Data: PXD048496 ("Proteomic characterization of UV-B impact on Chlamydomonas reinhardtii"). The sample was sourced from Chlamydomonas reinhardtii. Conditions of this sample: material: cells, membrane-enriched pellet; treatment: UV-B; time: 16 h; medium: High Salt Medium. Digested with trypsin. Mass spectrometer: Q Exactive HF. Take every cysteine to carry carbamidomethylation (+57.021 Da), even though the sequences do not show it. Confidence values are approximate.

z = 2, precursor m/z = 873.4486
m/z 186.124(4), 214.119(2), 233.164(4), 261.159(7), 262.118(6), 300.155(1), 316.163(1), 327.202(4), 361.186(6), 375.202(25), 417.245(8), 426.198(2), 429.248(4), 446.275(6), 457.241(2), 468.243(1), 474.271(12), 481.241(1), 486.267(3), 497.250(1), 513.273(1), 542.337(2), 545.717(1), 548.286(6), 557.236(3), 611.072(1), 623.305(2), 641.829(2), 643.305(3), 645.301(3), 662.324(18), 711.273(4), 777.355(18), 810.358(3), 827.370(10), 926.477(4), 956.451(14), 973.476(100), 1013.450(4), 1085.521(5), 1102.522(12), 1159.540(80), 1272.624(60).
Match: IFNVLGEPVDNMGNVK
How sure: 99%
Other candidates: -
Modified residues: none
Molecular formula: C77H124N20O24S
Calculated monoisotopic mass: 1744.8818 Da
Mass error: +0.5 ppm
Intensity explained: 88%
Bonds covered: 10 of 15
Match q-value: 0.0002
Precursor neutral mass: 1744.883 Da
Interpreted peaks:
186.124 → internal NV-CO
214.119 → internal NV
233.164 → a2+
261.159 → b2+
262.118 → internal FN
300.155 → internal LGE
327.202 → internal NVL
361.186 → internal FNV
375.202 → b3+
417.245 → y4+
426.198 → internal PVDN
446.275 → a4+
457.241 → b4-NH3+
474.271 → b4+
548.286 → y5+
557.236 → internal PVDNM
645.301 → y6-NH3+
662.324 → y6+
777.355 → y7+
956.451 → y9-NH3+
973.476 → y9+
1102.522 → y10+
1159.540 → y11+
1272.624 → y12+